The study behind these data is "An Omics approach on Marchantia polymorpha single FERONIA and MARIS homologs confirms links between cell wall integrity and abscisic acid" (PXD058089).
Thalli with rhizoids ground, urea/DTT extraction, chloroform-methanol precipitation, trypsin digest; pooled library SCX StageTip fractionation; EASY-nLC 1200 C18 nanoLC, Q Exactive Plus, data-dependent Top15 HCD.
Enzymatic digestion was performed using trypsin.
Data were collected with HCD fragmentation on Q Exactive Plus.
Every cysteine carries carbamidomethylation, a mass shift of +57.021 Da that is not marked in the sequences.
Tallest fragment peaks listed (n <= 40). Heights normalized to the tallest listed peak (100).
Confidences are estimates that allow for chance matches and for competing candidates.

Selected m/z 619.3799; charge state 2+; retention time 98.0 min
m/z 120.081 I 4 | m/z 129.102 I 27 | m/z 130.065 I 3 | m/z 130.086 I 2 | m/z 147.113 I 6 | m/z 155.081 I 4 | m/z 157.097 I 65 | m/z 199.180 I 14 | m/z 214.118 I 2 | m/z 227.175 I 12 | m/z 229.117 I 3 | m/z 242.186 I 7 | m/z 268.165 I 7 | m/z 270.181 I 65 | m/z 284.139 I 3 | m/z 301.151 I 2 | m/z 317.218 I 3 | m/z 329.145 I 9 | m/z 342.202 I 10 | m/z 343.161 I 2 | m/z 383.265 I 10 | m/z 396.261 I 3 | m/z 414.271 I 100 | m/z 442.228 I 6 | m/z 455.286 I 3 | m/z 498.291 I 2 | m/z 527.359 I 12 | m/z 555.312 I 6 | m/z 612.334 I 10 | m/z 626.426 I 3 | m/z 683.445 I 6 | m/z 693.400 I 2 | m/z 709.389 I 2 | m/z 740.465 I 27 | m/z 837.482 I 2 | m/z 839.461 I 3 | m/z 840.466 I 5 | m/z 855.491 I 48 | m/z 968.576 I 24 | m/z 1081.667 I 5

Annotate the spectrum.
y4	414.271
b2	270.181
b1	157.097
y9	855.491
a1	129.102
y8	740.465
y10	968.576
int LL-CO	199.180
y5	527.359
int LL	227.175
int LLD	342.202
b3	383.265
b6	612.334
int DGGV	329.145
int IPG	268.165
a2	242.186
y7	683.445
y1	147.113
b5	555.312
y11	1081.667
int PG	155.081
y3	317.218
int LD	229.117
y6	626.426
y4-H2O	396.261
int LDGG	343.161
b4	498.291
int GGV	214.118
y9-H2O	837.482
y1-NH3	130.086

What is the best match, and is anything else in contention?
[+43.0058]-LLLDGGVIPGIK (highly likely)